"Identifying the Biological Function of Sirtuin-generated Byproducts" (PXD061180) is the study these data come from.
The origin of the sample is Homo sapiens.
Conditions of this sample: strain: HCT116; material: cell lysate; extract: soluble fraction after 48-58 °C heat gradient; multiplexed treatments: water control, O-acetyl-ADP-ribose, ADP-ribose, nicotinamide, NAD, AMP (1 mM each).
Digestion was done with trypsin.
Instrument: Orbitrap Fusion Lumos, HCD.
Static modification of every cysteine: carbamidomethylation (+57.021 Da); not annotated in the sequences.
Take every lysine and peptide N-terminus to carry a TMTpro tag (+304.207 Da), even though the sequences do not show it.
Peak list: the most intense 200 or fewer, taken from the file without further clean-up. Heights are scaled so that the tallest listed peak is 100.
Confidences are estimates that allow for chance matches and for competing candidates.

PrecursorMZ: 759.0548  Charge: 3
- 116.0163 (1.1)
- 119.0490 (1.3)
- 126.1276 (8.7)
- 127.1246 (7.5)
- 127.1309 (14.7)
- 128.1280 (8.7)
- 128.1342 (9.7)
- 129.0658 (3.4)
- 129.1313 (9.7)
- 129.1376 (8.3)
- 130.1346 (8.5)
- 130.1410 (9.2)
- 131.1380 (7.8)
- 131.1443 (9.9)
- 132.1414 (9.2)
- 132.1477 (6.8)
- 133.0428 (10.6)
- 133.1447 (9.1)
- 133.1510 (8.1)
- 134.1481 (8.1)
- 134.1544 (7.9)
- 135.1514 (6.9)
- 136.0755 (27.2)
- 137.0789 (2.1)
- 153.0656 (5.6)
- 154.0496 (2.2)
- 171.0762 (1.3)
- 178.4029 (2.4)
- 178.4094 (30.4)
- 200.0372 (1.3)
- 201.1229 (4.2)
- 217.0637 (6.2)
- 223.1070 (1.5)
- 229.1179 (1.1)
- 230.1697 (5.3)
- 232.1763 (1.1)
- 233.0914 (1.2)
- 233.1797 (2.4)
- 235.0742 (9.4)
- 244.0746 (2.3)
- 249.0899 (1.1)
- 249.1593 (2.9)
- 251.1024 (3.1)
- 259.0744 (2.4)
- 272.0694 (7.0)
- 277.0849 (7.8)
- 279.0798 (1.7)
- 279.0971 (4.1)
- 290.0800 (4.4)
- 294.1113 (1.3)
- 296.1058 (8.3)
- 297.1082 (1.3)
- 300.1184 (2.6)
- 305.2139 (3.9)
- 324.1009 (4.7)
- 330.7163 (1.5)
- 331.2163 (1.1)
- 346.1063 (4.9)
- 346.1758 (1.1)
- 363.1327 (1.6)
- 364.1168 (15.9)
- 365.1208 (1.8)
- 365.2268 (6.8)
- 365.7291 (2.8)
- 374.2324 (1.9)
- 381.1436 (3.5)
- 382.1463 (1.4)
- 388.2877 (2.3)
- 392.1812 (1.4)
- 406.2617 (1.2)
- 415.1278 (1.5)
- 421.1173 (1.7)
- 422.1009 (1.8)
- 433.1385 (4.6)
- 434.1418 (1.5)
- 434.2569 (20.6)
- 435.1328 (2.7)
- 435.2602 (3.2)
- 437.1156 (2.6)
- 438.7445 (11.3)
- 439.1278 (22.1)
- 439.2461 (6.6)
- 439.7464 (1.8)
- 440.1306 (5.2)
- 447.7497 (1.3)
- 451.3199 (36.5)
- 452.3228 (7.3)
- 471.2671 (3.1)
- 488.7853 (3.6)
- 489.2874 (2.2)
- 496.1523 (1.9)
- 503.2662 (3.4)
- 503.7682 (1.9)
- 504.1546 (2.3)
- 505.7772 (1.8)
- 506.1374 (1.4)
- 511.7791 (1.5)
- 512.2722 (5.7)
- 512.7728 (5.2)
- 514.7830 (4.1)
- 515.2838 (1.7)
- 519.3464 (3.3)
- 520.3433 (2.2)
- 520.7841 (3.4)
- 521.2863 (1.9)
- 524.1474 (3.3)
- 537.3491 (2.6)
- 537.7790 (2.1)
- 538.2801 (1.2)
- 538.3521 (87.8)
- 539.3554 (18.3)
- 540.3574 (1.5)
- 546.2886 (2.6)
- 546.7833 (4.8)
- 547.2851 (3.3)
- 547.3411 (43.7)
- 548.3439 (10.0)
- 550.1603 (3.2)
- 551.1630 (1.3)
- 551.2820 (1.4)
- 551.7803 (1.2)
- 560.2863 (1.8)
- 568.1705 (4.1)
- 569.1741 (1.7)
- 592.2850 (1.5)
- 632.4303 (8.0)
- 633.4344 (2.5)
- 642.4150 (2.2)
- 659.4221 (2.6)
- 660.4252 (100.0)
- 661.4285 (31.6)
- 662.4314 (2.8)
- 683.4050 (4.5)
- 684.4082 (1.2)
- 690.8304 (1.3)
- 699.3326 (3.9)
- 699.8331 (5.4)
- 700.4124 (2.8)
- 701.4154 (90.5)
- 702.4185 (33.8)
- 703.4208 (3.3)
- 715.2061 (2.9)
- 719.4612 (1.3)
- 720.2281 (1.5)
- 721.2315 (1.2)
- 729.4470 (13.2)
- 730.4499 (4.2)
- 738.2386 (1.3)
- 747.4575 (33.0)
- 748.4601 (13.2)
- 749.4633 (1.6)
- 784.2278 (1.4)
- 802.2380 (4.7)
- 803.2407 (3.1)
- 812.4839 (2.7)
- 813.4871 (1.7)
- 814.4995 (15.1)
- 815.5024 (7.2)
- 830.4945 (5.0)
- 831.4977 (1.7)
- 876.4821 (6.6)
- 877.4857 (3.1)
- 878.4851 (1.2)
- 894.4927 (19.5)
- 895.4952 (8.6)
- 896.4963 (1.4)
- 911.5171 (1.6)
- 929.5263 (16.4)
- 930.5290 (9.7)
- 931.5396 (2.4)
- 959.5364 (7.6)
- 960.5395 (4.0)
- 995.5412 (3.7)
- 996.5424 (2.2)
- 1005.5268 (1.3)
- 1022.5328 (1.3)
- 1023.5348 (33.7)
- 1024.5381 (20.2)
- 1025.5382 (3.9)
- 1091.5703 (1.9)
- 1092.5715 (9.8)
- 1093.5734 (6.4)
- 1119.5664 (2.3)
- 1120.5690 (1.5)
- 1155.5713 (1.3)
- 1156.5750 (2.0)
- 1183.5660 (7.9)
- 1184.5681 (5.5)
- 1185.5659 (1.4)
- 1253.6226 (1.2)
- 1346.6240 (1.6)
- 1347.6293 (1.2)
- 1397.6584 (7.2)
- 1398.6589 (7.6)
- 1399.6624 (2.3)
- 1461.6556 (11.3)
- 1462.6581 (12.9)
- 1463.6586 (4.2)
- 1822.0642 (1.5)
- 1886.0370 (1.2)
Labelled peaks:
mz,ion
451.3199,y1
538.3521,y2
701.4154,y3
814.4995,y4
929.5263,y5
434.2569,b1
547.3411,b2
660.4252,b3
747.4575,b4
894.4927,b5
1023.5348,b6
1183.5660,b7
1346.6240,b8
1461.6556,b9
520.3433,y2-H2O
683.4050,y3-H2O
911.5171,y5-H2O
642.4150,b3-H2O
729.4470,b4-H2O
830.4945,b5-CH4SO
876.4821,b5-H2O
959.5364,b6-CH4SO
1005.5268,b6-H2O
1119.5664,b7-CH4SO
1397.6584,b9-CH4SO
406.2617,a1
519.3464,a2
632.4303,a3
719.4612,a4
995.5412,a6
1155.5713,a7
201.1229,internal-IS
217.0637,internal-SM[Oxidation]-H2O
223.1070,internal-YS-CO
229.1179,internal-DI
233.0914,internal-YS-H2O
235.0742,internal-SM[Oxidation]
249.0899,internal-M[Oxidation]E-CO
251.1024,internal-YS
259.0744,internal-M[Oxidation]E-H2O
272.0694,internal-EC-H2O
277.0849,internal-M[Oxidation]E
279.0971,internal-YD
290.0800,internal-EC
296.1058,internal-CY-CO
324.1009,internal-CY
346.1063,internal-SM[Oxidation]E-H2O
364.1168,internal-SM[Oxidation]E
392.1812,internal-YDI
437.1156,internal-M[Oxidation]EC
439.1278,internal-CYD
524.1474,internal-SM[Oxidation]EC
568.1705,internal-ECYD
133.0428,C(cam) immonium
136.0755,Y immonium
305.2139,whole tag
126.1276,reporter ion
127.1246,reporter ion
127.1309,reporter ion
128.1280,reporter ion
128.1342,reporter ion
129.1313,reporter ion
129.1376,reporter ion
130.1346,reporter ion
130.1410,reporter ion
131.1380,reporter ion
131.1443,reporter ion
132.1414,reporter ion
132.1477,reporter ion
133.1447,reporter ion
133.1510,reporter ion
134.1481,reporter ion
134.1544,reporter ion
135.1514,reporter ion
137.0789,Y immonium M+1
297.1082,internal-CY-CO M+1
365.1208,internal-SM[Oxidation]E M+1
435.2602,b1 M+1
440.1306,internal-CYD M+1
452.3228,y1 M+1
539.3554,y2 M+1
540.3574,y2 M+2
548.3439,b2 M+1
569.1741,internal-ECYD M+1
633.4344,a3 M+1
661.4285,b3 M+1
662.4314,b3 M+2
684.4082,y3-H2O M+1
702.4185,y3 M+1
703.4208,y3 M+2
730.4499,b4-H2O M+1
748.4601,b4 M+1
749.4633,b4 M+2
815.5024,y4 M+1
831.4977,b5-CH4SO M+1
877.4857,b5-H2O M+1
878.4851,b5-H2O M+2
895.4952,b5 M+1
896.4963,b5 M+2
930.5290,y5 M+1
931.5396,y5 M+2
960.5395,b6-CH4SO M+1
996.5424,a6 M+1
1024.5381,b6 M+1
1025.5382,b6 M+2
1120.5690,b7-CH4SO M+1
1184.5681,b7 M+1
1185.5659,b7 M+2
1347.6293,b8 M+1
1398.6589,b9-CH4SO M+1
1399.6624,b9-CH4SO M+2
1462.6581,b9 M+1
1463.6586,b9 M+2
Top candidate: ELISM[Oxidation]ECYDIYSK
Est. probability: 0.99
Runners-up: nothing close
Chemical formula: C88[13C]14H161N17[15N]4O32S2 | Explained intensity: 82% | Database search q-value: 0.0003 | Protein match: Gigaxonin (GAN, Q9H2C0) | Residues: 387-399 | Residues the ladder does not order: none